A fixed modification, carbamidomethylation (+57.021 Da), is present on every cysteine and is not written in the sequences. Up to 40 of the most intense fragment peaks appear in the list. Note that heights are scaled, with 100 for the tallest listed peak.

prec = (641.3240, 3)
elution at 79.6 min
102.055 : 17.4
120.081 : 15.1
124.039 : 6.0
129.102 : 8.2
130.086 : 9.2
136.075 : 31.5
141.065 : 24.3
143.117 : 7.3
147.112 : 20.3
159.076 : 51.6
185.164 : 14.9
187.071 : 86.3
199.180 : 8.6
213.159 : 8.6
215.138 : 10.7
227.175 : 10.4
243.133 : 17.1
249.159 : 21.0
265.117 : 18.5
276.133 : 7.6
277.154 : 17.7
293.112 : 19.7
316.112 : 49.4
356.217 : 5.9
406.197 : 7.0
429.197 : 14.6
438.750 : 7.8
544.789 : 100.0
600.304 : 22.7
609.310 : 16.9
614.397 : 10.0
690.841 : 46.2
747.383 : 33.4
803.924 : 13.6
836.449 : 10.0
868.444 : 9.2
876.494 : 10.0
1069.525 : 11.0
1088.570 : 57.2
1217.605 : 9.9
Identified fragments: 147.112 [y1 +K], 614.397 [y5], 876.494 [y7 +FD], 438.750 [y7 2+], 1088.570 [y9 +PD], 544.789 [y9 2+], 1217.605 [y10 +E], 609.310 [y10 2+], 690.841 [y11 2+ +Y], 747.383 [y12 2+ +L], 803.924 [y13 2+ +L], 868.444 [y14 2+ +E], 187.071 [b2 +GE], 316.112 [b3 +E], 429.197 [b4 +L], 129.102 [y1-H2O], 130.086 [y1-NH3], 600.304 [y10-H2O 2+], 159.076 [a2], 199.180 [LL-CO internal], 215.138 [EL-CO internal], 227.175 [LL internal], 243.133 [EL internal], 249.159 [LY-CO internal], 265.117 [YE-CO internal], 277.154 [LY internal], 293.112 [YE internal], 356.217 [ELL internal], 406.197 [LYE internal], 102.055 [imm(E)], 120.081 [imm(F)], 136.075 [imm(Y)]
Hits:
1. GEELLYEPDFDRTPLK, probability 99%
Mods: none; Formula: C87H132N20O29; Calculated monoisotopic mass: 1920.9469 Da; Error: +1.7 ppm; Share of listed intensity explained: 90%; Bonds covered: 9 of 15; Source protein: Uncharacterized protein (AXG93_2587s1150, A0A176WQK5); Species: Marchantia polymorpha; Neutral mass: 1920.950 Da; Residues whose order the peaks leave open: G1-E2, P8-D9, F10-D11, R12-L15

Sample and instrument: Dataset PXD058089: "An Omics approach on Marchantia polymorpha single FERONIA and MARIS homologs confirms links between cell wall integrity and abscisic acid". The sample is from Marchantia polymorpha. Experimental condition: run type: fraction series; material: thallus with rhizoids; pooled conditions: Tak-1, Tak-2, Mpfer-1, Mpmri-1; extract: strong cation exchange fractionation; fraction: SCX fraction 6. Protease: trypsin. The instrument was Q Exactive Plus, and the fragmentation method was HCD.